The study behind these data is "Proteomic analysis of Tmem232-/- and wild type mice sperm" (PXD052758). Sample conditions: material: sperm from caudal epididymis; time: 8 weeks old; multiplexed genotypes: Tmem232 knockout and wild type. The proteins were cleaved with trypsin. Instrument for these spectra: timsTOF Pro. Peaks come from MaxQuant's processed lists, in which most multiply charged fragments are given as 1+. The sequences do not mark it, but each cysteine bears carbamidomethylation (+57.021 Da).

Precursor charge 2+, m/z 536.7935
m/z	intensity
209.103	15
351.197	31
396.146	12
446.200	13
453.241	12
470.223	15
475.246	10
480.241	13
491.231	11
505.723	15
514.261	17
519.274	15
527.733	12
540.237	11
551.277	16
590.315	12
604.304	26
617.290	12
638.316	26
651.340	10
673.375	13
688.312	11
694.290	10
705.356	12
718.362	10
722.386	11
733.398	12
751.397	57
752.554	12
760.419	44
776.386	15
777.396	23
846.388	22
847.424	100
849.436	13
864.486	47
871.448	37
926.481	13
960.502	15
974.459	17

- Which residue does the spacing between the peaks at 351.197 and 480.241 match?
  That is a gap of 129.044, so it matches glutamate (E) (residue mass 129.043).

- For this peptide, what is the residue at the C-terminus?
  Lysine, i.e. K.

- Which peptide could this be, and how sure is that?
  AHILSAEFGK
Confidence: 99%

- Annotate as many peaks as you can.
  209.103 b2, 351.197 y3, 480.241 y4, 551.277 y5, 638.316 y6, 722.386 b7, 733.398 y7-H2O, 751.397 y7, 864.486 y8, 926.481 b9